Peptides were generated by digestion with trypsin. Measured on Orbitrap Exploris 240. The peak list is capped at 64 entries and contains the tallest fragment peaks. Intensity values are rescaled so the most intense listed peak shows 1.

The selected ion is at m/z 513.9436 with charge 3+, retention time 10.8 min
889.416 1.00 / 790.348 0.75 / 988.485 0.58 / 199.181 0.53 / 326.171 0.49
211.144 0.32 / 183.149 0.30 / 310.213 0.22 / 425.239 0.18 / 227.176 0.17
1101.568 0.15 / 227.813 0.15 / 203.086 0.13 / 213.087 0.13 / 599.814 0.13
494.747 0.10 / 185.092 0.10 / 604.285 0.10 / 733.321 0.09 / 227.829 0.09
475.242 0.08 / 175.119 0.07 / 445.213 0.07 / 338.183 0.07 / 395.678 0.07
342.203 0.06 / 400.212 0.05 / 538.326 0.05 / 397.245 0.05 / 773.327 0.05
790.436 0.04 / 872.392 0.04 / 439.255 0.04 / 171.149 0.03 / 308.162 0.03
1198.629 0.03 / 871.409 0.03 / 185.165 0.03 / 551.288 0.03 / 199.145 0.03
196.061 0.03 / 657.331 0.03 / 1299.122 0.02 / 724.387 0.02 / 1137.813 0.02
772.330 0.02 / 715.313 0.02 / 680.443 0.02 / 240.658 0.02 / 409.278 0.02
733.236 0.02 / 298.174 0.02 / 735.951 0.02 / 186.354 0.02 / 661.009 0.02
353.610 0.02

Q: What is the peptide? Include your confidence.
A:
  ILDPLVVGEEHYR, firm

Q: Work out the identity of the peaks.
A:
175.119 → y1
338.183 → y2
475.242 → y3
604.285 → y4
733.321 → y5
790.348 → y6
395.678 → y6²⁺
889.416 → y7
445.213 → y7²⁺
988.485 → y8
494.747 → y8²⁺
1101.568 → y9
551.288 → y9²⁺
1198.629 → y10
599.814 → y10²⁺
400.212 → y10³⁺
657.331 → y11²⁺
227.176 → b2
342.203 → b3
439.255 → b4
715.313 → y5-H2O
773.327 → y6-NH3
871.409 → y7-H2O
872.392 → y7-NH3
199.181 → a2
171.149 → internal VV-CO
183.149 → internal PL-CO
185.092 → internal DP-CO
199.145 → internal VV
211.144 → internal PL
213.087 → internal DP
310.213 → internal PLV
326.171 → internal LDP
409.278 → internal PLVV
425.239 → internal DPLV